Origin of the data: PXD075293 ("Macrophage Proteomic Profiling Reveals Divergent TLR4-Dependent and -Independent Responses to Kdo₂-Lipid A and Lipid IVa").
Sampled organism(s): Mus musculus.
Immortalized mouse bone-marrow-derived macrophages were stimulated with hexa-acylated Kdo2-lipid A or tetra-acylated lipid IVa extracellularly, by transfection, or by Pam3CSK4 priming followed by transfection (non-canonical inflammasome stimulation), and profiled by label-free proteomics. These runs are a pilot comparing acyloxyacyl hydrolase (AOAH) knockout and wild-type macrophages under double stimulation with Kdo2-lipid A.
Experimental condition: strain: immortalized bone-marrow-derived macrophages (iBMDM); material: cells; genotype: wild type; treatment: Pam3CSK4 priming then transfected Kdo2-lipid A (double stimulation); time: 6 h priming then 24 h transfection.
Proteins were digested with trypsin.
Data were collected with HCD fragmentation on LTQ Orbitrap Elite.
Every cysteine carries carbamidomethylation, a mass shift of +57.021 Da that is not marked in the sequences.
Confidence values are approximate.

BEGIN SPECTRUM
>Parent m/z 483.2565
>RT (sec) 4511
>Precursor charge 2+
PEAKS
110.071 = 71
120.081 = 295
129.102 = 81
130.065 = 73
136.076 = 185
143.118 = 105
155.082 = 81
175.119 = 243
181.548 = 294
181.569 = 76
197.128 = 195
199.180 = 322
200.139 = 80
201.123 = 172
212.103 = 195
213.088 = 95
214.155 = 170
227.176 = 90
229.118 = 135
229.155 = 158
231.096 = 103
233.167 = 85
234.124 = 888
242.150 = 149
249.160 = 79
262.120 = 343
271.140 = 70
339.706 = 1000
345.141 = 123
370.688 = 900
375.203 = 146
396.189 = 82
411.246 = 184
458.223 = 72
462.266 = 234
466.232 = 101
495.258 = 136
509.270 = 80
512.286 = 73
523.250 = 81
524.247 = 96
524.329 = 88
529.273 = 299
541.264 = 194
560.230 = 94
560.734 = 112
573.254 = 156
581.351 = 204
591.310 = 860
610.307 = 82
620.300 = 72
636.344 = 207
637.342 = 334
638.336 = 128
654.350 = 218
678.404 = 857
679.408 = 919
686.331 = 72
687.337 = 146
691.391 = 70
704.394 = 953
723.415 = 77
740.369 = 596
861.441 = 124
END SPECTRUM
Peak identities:
175.119  y1
462.266  y4
591.310  y5
704.394  y6
262.120  b2
375.203  b3
687.337  b6-NH3
234.124  a2
120.081  imm F
Ranking:
  NFIESLSR [0.90]
Precursor mass error: +0.7 ppm; Cleavages seen: 4 of 7; Protein match: Acyloxyacyl hydrolase (Aoah, O35298); Observed mass: 964.498 Da; Order taken from the database: N1-F2, S5-S7